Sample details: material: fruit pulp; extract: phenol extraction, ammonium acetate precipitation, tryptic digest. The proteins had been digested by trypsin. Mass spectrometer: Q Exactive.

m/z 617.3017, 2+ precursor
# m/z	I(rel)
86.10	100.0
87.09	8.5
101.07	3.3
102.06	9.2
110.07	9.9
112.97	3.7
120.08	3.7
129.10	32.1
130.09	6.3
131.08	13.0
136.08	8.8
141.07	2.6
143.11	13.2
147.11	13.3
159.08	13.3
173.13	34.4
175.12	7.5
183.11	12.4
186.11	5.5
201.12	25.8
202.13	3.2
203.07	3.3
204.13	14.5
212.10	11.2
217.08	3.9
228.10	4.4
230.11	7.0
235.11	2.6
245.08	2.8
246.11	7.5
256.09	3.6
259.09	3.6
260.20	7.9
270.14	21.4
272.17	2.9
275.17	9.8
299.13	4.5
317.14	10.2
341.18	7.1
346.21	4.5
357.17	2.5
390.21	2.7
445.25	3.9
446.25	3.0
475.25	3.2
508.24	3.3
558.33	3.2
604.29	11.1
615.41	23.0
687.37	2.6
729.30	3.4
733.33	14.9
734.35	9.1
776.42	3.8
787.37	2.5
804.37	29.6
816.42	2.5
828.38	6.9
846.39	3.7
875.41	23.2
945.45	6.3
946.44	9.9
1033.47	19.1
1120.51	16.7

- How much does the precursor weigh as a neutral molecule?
  That works out to 1232.589 Da: (m/z − 1.00728) × 2.

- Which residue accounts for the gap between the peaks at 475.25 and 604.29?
  The two peaks differ by 129.04; this matches glutamate (E), residue mass 129.04.

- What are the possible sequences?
  ISSAAAEEEAAGK (0.99)

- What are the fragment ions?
  86.10 = imm L/I, 102.06 = imm E, 129.10 = y1-H2O+, 130.09 = y1-NH3+, 131.08 = SA-CO internal, 141.07 = SA-H2O internal, 147.11 = y1+, 159.08 = SA internal, 173.13 = a2+, 204.13 = y2+, 212.10 = SAA-H2O internal, 228.10 = SSA-H2O internal, 230.11 = SAA internal, 246.11 = SSA internal, 259.09 = EE internal, 270.14 = b3-H2O+, 275.17 = y3+, 317.14 = SSAA internal, 341.18 = b4-H2O+, 346.21 = y4+, 475.25 = y5+, 508.24 = y11-H2O++, 604.29 = y6+, 733.33 = y7+, 804.37 = y8+, 875.41 = y9+, 946.44 = y10+, 1033.47 = y11+, 1120.51 = y12+

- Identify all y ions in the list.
  y1, y2, y3, y4, y5, y6, y7, y8, y9, y10, y11 and y12.

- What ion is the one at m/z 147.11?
  The ion at m/z 147.11 is y1+, corresponding to the last residue (K), charge 1+.